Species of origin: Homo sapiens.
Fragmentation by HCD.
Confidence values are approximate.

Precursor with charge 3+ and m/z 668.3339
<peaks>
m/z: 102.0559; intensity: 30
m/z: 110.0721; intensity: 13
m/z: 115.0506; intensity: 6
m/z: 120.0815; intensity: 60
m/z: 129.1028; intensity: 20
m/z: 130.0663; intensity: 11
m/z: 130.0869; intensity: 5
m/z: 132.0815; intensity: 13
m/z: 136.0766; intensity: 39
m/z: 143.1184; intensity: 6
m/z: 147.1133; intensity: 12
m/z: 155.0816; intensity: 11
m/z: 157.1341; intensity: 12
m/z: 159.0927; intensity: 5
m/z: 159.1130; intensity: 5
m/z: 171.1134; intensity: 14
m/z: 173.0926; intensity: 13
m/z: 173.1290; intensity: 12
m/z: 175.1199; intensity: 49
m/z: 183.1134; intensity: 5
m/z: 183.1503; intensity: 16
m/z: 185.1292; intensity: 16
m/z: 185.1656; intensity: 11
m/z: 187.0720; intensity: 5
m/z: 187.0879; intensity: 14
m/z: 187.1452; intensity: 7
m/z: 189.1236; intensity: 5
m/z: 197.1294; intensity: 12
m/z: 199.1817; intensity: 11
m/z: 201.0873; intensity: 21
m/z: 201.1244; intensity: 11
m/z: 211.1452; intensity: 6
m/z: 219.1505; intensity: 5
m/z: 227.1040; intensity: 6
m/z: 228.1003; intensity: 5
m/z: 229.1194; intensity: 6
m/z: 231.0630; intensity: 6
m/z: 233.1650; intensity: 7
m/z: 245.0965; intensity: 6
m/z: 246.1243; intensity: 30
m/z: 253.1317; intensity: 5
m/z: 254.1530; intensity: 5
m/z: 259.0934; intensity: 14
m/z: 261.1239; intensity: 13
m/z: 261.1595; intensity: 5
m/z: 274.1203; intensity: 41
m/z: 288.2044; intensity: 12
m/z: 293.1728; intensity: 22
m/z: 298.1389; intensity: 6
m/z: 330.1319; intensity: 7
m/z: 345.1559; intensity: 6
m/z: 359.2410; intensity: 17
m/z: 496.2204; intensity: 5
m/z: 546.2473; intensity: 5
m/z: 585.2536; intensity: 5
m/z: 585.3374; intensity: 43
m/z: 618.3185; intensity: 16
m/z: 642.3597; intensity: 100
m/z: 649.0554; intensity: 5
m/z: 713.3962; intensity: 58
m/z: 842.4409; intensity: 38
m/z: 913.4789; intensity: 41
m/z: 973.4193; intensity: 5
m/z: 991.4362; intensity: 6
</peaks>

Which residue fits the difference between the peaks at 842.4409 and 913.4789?
The gap is 71.0380, which matches alanine (A), residue mass 71.0371.

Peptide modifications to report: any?
No, none to report.

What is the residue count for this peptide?
It has 19 residues.

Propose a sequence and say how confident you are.
#1 SWATSSIEEVAEAGPEALR (prob. 99%)

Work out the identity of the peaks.
102.0559 immonium E, 143.1184 internal VA-CO, 155.0816 internal GP, 157.1341 internal AL-CO, 159.0927 immonium W, 171.1134 internal VA, 173.0926 internal AT, 173.1290 internal SI-CO, 175.1199 y1, 183.1134 internal SI-H2O, 185.1292 internal AL, 201.0873 internal AE, 201.1244 internal SI, 227.1040 internal PE, 229.1194 internal EV, 246.1243 a2, 259.0934 internal EE, 274.1203 b2, 288.2044 y2, 293.1728 y5++, 298.1389 internal PEA, 345.1559 b3, 359.2410 y3, 585.3374 y5, 642.3597 y6, 713.3962 y7, 842.4409 y8, 913.4789 y9, 991.4362 b9

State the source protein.
2-Hydroxyacid oxidase 1 (HAO1, Q9UJM8), residues 109 to 127.

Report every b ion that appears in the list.
b2, b3 and b9.

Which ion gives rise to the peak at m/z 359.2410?
m/z 359.2410 is assigned as y3, that is, the last 3 residues (ALR), charge 1+.

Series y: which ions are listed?
y1, y2, y3, y5, y6, y7, y8 and y9.